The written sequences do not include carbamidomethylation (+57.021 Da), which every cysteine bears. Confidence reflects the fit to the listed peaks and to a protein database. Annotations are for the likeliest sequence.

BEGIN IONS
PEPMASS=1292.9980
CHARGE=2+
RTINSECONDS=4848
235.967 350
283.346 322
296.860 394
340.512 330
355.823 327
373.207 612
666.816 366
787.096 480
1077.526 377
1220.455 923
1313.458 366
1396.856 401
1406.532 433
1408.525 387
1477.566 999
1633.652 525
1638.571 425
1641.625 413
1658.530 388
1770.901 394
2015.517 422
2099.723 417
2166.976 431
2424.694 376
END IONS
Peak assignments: 373.207 (y3), 1220.455 (y10), 1406.532 (y11), 1477.566 (y12), 1633.652 (y14)
Sequence: VDACCCSVGVAWGPECDECPEK
Est. probability: 0.60
Precursor neutral mass: 2583.981 Da

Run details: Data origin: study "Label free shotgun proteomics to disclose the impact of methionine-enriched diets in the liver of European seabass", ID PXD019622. Sample: Dicentrarchus labrax. Conditions of this sample: material: liver; time: 85 days of feeding. Digestion was done with trypsin. The spectra were recorded on Q Exactive.